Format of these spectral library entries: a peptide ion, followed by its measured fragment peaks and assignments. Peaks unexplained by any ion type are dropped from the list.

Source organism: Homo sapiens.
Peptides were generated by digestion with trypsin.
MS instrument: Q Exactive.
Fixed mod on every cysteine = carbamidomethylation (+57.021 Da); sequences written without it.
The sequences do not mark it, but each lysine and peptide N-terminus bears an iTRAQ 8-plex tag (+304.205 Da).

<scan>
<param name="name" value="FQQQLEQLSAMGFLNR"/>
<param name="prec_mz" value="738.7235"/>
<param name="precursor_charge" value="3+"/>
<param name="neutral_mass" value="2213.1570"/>
<mz_values>101.071 102.055 104.053 158.092 175.119 580.349 606.337 708.390 808.416 836.452 895.445 949.536 1008.529 1078.580</mz_values>
<intensity_values>0.29 0.29 0.22 0.12 1.00 0.40 0.29 0.20 0.17 0.33 0.34 0.14 0.13 0.11</intensity_values>
<ion>"imm(Q)" "imm(E)" "imm(M)" "y(1)-NH3" "y(1)" "b(2)" "y(5)" "b(3)" "y(7)" "b(4)" "y(8)" "b(5)" "y(9)" "b(6)"</ion>
</scan>
Confidence: secure, 99%